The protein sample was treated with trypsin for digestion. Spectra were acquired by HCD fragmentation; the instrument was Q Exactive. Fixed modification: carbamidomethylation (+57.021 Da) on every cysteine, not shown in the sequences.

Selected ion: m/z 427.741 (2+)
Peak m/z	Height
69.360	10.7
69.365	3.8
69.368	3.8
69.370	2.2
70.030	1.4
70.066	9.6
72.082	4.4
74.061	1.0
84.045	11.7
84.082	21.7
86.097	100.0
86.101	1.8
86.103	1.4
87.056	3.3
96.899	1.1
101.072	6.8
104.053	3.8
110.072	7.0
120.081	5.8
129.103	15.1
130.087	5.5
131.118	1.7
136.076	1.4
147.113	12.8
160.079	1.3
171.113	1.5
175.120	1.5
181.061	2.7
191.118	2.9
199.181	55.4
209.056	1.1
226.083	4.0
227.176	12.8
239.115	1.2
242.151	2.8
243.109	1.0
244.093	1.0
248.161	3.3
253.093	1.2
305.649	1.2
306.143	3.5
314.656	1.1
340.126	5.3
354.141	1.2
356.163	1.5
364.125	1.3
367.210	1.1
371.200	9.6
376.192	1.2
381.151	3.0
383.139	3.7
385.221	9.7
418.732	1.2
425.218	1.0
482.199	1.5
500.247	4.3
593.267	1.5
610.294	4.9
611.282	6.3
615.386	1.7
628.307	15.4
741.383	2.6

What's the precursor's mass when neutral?
That works out to 853.467 Da: (m/z − 1.00728) × 2.

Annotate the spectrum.
* 147.113 = y1 +K
* 248.161 = y2 +T
* 385.221 = y3 +H
* 500.247 = y4 +D
* 628.307 = y5 +Q
* 314.656 = y5++
* 371.200 = y6++ +L
* 227.176 = b2 +LL
* 129.103 = y1-H2O
* 130.087 = y1-NH3
* 367.210 = y3-H2O
* 610.294 = y5-H2O
* 611.282 = y5-NH3
* 305.649 = y5-H2O++
* 306.143 = y5-NH3++
* 199.181 = a2
* 418.732 = precursor-H2O++
* 239.115 = HT internal
* 242.151 = LQ internal
* 244.093 = QD internal
* 253.093 = DH internal
* 354.141 = DHT internal
* 381.151 = QDH internal
* 482.199 = QDHT internal
* 74.061 = immonium T
* 84.045 = immonium Q-NH3
* 84.082 = immonium K-NH3
* 86.097 = immonium L/I
* 101.072 = immonium Q
* 110.072 = immonium H

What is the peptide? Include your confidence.
- LLQDHTK, 99%